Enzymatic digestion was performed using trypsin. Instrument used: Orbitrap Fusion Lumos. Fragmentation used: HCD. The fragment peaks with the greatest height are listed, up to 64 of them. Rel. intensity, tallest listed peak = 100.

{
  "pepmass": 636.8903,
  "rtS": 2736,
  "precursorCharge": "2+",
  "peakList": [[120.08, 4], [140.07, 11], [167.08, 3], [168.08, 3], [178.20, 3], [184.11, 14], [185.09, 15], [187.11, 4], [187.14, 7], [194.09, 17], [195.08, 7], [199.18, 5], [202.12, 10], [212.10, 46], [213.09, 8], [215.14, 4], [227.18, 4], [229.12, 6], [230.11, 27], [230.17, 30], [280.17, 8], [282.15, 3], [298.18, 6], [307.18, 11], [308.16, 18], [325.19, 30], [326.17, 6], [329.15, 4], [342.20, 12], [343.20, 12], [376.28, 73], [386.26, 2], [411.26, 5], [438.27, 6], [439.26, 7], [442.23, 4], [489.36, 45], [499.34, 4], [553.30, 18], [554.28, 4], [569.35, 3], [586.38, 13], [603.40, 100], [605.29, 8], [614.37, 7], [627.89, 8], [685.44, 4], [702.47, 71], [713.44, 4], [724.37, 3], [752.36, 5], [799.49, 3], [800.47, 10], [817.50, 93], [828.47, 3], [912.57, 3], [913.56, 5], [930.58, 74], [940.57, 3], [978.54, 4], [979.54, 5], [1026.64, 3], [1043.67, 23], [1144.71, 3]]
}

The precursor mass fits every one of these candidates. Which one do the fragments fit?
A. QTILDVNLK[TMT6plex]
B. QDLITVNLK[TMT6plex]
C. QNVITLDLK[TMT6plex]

(A)
Per candidate, the matched b and y ions number 10 for A, 5 for B and 3 for C.

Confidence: 0.99
Peaks accounted for: int. TI-CO 187.14; int. IL-CO 199.18; a2 202.12; b2-H2O 212.10; b2-NH3 213.09; int. TI 215.14; int. IL 227.18; int. LD 229.12; b2 230.11; cleaved tag 230.17; b3-H2O 325.19; b3-NH3 326.17; int. DVN 329.15; int. ILD 342.20; b3 343.20; y1 376.28; b4-H2O 438.27; b4-NH3 439.26; int. LDVN 442.23; y2 489.36; b5-H2O 553.30; b5-NH3 554.28; y3-NH3 586.38; y3 603.40; prec-H2O^2 627.89; y4-NH3 685.44; y4 702.47; y5-H2O 799.49; y5-NH3 800.47; y5 817.50; y6-H2O 912.57; y6-NH3 913.56; y6 930.58; y7-NH3 1026.64; y7 1043.67; y8 1144.71